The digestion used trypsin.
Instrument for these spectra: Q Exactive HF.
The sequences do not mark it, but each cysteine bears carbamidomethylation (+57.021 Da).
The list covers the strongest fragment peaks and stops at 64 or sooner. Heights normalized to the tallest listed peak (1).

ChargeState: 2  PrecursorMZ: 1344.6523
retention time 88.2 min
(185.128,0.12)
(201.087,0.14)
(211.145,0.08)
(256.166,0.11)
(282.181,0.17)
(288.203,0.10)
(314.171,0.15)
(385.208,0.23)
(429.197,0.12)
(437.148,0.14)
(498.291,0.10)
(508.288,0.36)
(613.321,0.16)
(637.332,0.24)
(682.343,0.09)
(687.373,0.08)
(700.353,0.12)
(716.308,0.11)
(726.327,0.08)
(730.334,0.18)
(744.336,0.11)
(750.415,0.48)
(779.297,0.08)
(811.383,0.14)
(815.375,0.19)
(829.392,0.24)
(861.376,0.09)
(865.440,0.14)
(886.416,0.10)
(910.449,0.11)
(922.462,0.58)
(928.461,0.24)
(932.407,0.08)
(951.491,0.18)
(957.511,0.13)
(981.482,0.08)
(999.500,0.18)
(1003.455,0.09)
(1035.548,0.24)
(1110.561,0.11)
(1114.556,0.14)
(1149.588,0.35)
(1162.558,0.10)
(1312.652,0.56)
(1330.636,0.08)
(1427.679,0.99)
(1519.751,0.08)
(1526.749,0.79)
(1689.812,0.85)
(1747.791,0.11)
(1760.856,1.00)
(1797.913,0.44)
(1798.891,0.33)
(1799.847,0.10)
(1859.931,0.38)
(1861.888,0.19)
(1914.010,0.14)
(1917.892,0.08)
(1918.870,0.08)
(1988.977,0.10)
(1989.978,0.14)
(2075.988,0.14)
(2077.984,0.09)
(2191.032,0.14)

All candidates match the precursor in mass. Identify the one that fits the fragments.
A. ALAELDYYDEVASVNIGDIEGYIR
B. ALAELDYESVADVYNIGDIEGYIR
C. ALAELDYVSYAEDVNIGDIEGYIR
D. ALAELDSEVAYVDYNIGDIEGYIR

The peptide is ALAELDSEVAYVDYNIGDIEGYIR (D). Matched b and y ions by option: 15 for A, 18 for B, 16 for C and 27 for D.

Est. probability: 99%
Peak annotations:
288.203,y2
508.288,y4
637.332,y5
750.415,y6
865.440,y7
922.462,y8
1035.548,y9
1149.588,y10
1312.652,y11
1427.679,y12
1526.749,y13
1689.812,y14
1760.856,y15
1859.931,y16
1988.977,y17
2075.988,y18
2191.032,y19
185.128,b2
256.166,b3
385.208,b4
498.291,b5
613.321,b6
700.353,b7
829.392,b8
928.461,b9
999.500,b10
1162.558,b11
682.343,b7-H2O
811.383,b8-H2O
910.449,b9-H2O
981.482,b10-H2O
201.087,int AE
314.171,int LAE
429.197,int AELD
1989.978,y17 M+1